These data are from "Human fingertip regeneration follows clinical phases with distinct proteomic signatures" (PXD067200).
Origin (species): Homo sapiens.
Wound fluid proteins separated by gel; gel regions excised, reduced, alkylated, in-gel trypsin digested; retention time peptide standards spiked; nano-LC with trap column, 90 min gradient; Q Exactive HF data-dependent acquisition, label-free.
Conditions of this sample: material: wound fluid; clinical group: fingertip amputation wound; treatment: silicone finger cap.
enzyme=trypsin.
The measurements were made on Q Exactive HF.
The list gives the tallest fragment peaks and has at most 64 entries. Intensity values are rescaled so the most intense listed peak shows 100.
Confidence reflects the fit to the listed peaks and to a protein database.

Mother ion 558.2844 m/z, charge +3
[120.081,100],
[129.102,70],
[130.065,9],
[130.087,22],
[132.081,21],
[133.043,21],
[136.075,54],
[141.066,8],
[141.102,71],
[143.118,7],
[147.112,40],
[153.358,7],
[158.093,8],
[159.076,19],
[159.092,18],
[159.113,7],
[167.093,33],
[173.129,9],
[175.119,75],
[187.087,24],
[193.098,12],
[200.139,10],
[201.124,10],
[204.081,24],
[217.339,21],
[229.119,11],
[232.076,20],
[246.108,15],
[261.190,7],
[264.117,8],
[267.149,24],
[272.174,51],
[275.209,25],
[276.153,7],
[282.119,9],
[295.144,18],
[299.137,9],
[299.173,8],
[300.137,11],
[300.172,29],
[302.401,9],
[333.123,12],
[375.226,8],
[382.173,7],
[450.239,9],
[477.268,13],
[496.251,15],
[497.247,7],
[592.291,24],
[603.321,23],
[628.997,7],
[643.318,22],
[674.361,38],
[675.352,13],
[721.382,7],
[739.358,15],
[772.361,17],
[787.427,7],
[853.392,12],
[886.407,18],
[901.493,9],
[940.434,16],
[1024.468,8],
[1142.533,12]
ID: H[Carbamidomethyl]STIFENLANKADR (leaning)
Observed mass: 1671.831 Da
Peak annotations:
immonium F	120.08
y(1)-NH3+	158.09
a(1)+	167.09
y(1)+	175.12
b(2)+	282.12
internal-NLA	299.17
b(4)+	496.25
y(5)+	603.32
b(5)+	643.32
y(6)+	674.36
b(6)+	772.36
y(7)+	787.43
b(7)+	886.41
y(8)+	901.49